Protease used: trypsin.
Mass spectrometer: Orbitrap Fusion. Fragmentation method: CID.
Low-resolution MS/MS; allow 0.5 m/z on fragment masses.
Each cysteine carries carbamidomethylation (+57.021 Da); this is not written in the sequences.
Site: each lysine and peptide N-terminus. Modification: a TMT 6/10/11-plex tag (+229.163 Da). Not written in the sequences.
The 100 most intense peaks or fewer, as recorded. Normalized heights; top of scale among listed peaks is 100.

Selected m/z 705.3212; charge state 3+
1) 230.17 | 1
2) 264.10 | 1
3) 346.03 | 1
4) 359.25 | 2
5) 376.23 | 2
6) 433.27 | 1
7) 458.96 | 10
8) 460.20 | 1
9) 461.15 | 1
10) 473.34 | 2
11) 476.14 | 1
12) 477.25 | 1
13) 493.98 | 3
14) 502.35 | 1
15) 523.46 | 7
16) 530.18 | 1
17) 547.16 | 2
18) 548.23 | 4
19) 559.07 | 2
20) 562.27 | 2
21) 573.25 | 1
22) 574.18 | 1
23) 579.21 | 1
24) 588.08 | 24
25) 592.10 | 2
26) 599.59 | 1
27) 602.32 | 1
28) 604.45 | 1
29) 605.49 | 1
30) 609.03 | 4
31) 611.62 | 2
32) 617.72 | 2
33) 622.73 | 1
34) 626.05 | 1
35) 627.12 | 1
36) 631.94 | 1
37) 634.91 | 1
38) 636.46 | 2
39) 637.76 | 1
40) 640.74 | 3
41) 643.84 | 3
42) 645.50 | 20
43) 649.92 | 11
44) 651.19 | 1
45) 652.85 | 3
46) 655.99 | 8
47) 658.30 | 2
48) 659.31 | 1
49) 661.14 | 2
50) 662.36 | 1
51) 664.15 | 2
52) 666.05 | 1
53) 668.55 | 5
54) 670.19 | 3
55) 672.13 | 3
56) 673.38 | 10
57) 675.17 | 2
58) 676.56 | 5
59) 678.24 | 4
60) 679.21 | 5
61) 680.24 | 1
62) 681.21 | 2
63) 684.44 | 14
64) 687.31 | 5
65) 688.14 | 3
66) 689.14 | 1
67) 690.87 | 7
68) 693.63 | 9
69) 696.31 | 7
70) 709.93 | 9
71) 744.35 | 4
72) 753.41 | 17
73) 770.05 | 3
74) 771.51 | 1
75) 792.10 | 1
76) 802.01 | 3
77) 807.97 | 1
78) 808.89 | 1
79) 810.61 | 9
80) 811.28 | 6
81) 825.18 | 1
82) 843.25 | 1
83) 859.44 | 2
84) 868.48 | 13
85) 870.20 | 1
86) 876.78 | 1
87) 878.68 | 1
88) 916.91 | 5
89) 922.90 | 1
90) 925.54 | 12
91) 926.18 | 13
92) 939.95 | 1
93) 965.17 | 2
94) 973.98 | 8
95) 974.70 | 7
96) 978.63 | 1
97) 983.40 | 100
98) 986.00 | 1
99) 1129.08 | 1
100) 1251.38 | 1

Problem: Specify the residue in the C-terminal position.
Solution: Methionine, symbol M.

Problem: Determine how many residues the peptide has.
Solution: Its length is 14 residues.

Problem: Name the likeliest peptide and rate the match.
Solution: ESLKEEDESDDDNM
Confidence: very strong
Other possibilities: -

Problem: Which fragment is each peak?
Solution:
458.96  b4++
493.98  y4+
523.46  b5++
588.08  b6++
609.03  y5+
636.46  b7-H2O++
645.50  b7++
678.24  y6-H2O+
679.21  y6-NH3+
680.24  y6-NH3+ 13C
696.31  y6+
709.93  b8++
744.35  b9-H2O++
753.41  b9++
802.01  b10-H2O++
810.61  b10++
868.48  b11++
926.18  b12++
973.98  b13-H2O++
983.40  b13++

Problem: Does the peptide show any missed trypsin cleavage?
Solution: The sequence shows 1: after K4.

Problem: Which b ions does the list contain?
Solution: b4, b5, b6, b7, b8, b9, b10, b11, b12 and b13.